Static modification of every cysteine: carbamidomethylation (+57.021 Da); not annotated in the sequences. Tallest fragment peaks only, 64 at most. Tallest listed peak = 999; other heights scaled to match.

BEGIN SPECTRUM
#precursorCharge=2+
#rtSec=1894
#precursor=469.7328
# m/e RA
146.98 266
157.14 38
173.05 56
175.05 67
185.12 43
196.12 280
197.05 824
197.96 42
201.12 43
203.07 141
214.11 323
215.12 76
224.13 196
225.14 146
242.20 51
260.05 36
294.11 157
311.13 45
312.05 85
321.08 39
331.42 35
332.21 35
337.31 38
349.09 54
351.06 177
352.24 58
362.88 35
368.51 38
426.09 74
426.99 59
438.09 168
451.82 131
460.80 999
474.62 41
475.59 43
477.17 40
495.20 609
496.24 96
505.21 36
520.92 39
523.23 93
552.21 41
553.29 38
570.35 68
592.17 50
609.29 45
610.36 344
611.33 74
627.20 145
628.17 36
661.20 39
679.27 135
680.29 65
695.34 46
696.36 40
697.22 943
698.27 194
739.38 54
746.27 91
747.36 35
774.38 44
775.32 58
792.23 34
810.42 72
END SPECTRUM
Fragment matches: y1 146.98 | y2 294.11 | y3 351.06 | y4 438.09 | y5 495.20 | y6 610.36 | y7 697.22 | y7++ 349.09 | b2 242.20 | b8 792.23 | y5-H2O 477.17 | y6-H2O 592.17 | y7-H2O 679.27 | b2-H2O 224.13 | b3-H2O 311.13 | b3-NH3 312.05 | b4-H2O 426.09 | b7-H2O 627.20 | b8-NH3 775.32 | a2 214.11 | p-H2O++ 460.80 | y3 13C 352.24 | y5 13C 496.24 | y6 13C 611.33 | y7 13C 698.27
Best candidate: QLSDGSGFK
Conf.: 99%
Modifications: none | Formula: C40H63N11O15 | Theoretical neutral mass: 937.4505 Da | Error: +0.6 ppm | Share of listed intensity explained: 63% | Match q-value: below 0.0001 | Source protein: Peptidase, S41 family (HMPREF0389_00522, D6GSG4) | Residues: 337-345 | Order not shown by the fragments: Q1-L2

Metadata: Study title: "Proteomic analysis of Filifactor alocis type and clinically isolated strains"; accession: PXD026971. The sample was prepared from Filifactor alocis. The peptides come from proteins digested with trypsin. Instrument: Orbitrap Fusion; fragmentation: HCD. Fragment tolerance: 0.5 m/z.